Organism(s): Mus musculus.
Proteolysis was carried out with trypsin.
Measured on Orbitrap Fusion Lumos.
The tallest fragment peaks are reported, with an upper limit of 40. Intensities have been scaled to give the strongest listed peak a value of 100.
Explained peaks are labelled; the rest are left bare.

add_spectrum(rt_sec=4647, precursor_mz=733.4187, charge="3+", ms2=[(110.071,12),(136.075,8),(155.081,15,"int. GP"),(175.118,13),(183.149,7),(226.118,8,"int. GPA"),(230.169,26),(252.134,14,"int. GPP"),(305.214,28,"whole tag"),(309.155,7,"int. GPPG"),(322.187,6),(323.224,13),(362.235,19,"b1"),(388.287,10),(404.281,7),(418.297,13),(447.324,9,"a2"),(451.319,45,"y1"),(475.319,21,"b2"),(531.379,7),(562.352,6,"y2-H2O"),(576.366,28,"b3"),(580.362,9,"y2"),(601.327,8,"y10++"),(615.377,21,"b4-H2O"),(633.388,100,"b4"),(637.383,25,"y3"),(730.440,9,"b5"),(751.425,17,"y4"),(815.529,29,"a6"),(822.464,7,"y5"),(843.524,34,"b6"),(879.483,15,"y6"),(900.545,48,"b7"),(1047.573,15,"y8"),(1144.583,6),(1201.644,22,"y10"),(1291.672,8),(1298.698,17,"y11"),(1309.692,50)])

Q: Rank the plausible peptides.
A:
1. (+304.21)-GLTGPIGPPGPAGANGEK(+304.21) (prob. 99%)